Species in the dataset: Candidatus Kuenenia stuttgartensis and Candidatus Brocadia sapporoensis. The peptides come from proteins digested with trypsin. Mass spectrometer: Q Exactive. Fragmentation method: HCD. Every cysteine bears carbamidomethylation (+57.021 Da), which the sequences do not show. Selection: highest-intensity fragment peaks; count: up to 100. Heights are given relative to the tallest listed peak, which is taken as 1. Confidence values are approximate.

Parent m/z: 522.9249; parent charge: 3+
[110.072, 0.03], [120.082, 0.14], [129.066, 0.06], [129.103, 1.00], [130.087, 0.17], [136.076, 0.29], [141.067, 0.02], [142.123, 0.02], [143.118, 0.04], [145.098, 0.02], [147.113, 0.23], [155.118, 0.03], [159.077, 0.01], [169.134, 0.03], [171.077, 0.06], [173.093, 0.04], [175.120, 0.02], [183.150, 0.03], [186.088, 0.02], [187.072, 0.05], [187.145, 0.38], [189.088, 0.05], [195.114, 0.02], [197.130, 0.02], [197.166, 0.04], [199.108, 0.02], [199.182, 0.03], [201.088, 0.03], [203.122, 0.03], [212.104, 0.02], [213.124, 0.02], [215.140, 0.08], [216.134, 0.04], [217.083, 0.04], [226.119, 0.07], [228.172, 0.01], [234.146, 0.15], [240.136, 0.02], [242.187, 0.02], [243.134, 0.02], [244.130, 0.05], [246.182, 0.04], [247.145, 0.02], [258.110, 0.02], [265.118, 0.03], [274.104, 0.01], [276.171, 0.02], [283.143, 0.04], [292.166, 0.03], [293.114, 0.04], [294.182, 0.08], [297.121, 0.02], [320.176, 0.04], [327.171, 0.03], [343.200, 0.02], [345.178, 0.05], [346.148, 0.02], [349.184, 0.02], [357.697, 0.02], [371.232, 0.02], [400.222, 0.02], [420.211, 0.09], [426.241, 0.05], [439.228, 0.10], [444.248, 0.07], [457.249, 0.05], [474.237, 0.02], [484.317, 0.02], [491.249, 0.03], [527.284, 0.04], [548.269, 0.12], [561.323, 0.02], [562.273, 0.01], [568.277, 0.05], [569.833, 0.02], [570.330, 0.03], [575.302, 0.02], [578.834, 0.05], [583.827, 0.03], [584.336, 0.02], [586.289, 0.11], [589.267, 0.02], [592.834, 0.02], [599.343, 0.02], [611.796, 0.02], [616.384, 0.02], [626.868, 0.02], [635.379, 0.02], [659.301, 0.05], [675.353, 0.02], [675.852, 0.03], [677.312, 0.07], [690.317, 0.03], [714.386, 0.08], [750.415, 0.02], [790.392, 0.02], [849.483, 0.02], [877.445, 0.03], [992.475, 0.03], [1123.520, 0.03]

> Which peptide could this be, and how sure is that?
TDKVMDYKEYFK - 0.99

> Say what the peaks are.
129.103 is y1-H2O, 136.076 is imm Y, 147.113 is y1, 130.087 is y1-NH3, 120.082 is imm F, 586.289 is y4, 439.228 is y6(2+), 294.182 is y2, 714.386 is y5, 444.248 is b4, 457.249 is y3, 345.178 is b3, 568.277 is y4-H2O, 189.088 is a2, 426.241 is b4-H2O, 217.083 is b2, 173.093 is b3(2+), 327.171 is b3-H2O, 877.445 is y6, 690.317 is b6, 1123.520 is y8, 992.475 is y7, 474.237 is internal-DKVM, 357.697 is y5(2+), 349.184 is y5-NH3(2+), 343.200 is internal-DKV, 276.171 is y2-H2O, 611.796 is y9(2+)

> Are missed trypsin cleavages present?
Missed sites: 2, after K3 and K8.

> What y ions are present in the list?
y1, y2, y3, y4, y5, y6, y7, y8 and y9.